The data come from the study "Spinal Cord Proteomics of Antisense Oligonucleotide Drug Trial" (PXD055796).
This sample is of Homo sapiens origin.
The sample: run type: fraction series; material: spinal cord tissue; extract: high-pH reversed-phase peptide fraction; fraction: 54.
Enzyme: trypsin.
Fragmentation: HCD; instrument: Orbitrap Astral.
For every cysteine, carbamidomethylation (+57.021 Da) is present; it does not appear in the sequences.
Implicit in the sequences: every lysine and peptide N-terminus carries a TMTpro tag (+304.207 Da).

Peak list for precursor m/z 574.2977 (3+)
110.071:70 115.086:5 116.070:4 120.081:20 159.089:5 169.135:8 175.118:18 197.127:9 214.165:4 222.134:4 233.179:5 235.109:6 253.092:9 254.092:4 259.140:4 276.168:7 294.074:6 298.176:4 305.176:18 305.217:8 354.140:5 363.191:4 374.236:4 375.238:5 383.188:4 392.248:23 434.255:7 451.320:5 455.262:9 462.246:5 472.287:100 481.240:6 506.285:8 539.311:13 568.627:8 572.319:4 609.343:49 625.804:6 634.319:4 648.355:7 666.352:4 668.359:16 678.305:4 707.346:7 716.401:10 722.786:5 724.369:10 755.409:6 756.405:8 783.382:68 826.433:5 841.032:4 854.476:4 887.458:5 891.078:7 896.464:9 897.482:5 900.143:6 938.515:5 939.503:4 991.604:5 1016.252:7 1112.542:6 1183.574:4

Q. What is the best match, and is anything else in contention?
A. SFEDLTDHPVTR 99%

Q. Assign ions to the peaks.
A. {"y1": 175.118, "y2": 276.168, "y3": 375.238, "y4": 472.287, "y5": 609.343, "y5++": 305.176, "y6": 724.369, "y8": 938.515, "b1": 392.248, "b2": 539.311, "b3": 668.359, "b4": 783.382, "b5": 896.464, "b7": 1112.542, "y2-NH3": 259.140, "y4-NH3": 455.262, "y6-NH3": 707.346, "parent-NH3+++": 568.627, "int PV-CO": 169.135, "int PV": 197.127, "int DH": 253.092, "int PVT": 298.176, "int TDH": 354.140, "Imm-H": 110.071, "Imm-F": 120.081}

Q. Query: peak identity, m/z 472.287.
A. m/z 472.287 is y4: the last 4 residues (PVTR), charge 1+.

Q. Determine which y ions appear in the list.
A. y1, y2, y3, y4, y5, y6 and y8.